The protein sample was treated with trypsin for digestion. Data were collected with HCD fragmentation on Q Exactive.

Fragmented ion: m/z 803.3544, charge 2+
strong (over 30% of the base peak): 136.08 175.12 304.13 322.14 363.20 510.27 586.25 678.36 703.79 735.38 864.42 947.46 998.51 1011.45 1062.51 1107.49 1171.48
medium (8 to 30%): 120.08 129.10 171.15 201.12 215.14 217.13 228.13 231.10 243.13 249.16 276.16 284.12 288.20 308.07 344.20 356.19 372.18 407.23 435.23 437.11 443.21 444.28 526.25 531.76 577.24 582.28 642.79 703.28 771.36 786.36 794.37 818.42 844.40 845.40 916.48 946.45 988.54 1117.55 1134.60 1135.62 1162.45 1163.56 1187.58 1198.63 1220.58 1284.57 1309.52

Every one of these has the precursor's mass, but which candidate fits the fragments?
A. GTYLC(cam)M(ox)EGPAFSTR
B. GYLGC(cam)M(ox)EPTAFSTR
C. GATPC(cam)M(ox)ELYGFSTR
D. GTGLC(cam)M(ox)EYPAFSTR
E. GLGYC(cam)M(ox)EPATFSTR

A, that is, GTYLC(cam)M(ox)EGPAFSTR. The b and y ions that match come to 14 for A, 4 for B, 4 for C, 5 for D and 5 for E.

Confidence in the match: confident
Ions assigned: 136.08 imm. Y | 735.38 y7 | 304.13 b3-18 | 1171.48 y10 | 678.36 y6 | 864.42 y8 | 1011.45 y9 | 363.20 y3 | 1107.49 y10-64 | 322.14 b3 | 586.25 y10^2 | 175.12 y1 | 510.27 y4 | 947.46 y9-64 | 1284.57 y11 | 120.08 imm. F | 435.23 b4 | 276.16 y2 | 407.23 a4 | 577.24 b5-18 | 642.79 y11^2 | 437.11 internal C(cam)M(ox)E | 771.36 precursor-64^2 | 1220.58 y11-64 | 284.12 internal EGP | 308.07 internal C(cam)M(ox)